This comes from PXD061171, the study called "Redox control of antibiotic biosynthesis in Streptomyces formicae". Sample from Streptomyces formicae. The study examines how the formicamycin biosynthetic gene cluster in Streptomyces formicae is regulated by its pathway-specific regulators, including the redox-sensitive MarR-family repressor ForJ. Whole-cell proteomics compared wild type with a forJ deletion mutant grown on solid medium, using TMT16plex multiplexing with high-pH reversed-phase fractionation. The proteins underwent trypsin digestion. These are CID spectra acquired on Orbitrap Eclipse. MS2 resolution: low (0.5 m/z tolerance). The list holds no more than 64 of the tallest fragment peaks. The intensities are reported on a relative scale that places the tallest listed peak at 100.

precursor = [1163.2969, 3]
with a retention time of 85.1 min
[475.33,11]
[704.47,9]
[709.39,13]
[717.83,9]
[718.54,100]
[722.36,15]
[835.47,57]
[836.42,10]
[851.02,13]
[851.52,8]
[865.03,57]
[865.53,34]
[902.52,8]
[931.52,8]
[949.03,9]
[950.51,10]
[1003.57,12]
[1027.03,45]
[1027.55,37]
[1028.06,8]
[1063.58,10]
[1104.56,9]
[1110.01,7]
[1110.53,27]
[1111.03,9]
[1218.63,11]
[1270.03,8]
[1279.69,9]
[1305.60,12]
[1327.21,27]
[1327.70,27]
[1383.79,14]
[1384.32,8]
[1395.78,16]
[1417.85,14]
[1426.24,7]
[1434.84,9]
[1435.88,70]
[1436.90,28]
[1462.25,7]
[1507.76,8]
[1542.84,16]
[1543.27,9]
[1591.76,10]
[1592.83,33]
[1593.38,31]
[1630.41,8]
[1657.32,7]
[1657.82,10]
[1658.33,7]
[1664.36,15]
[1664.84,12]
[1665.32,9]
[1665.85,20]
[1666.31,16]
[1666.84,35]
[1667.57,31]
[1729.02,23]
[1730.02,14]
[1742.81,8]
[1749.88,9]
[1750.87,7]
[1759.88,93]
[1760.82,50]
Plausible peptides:
  (tmtpro)-VAYTYTK(tmtpro)PPVPAGTQGNALDIGVFDER (confidence 0.99)
Modifications: a TMTpro tag on the N-terminus and a TMTpro tag on K7
Molecular formula: C146[13C]14H249N35[15N]4O47
Theoretical neutral mass: 3486.8644 Da
Mass error: +1.3 ppm
Backbone bonds with an ion: 17 of 26
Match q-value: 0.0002
Organism: Streptomyces formicae
Measured neutral mass: 3486.869 Da
Stretches of unproven order: T4-Y5, P8-V10, P11-A12, G13-T14, G16-A18, G22-V23, F24-D25
What each peak is: 475.33 b_2; 717.83 y_13^2; 718.54 b_7^2; 722.36 y_6; 835.47 y_7; 836.42 y_7+i; 865.03 b_10^2; 902.52 b_5; 949.03 b_12^2; 950.51 y_8; 1003.57 b_6; 1027.03 y_20^2; 1063.58 y_9; 1270.03 b_19^2; 1305.60 y_12; 1327.70 b_20^2; 1383.79 b_21^2; 1417.85 b_7-H2O; 1426.24 y_24^2; 1435.88 b_7; 1436.90 b_7+i; 1462.25 b_23^2; 1507.76 y_25^2; 1542.84 y_26^2; 1591.76 y_15; 1592.83 b_25^2; 1657.82 b_26^2; 1729.02 b_10; 1730.02 b_10+i; 1742.81 y_17-NH3; 1759.88 y_17; 1760.82 y_17+i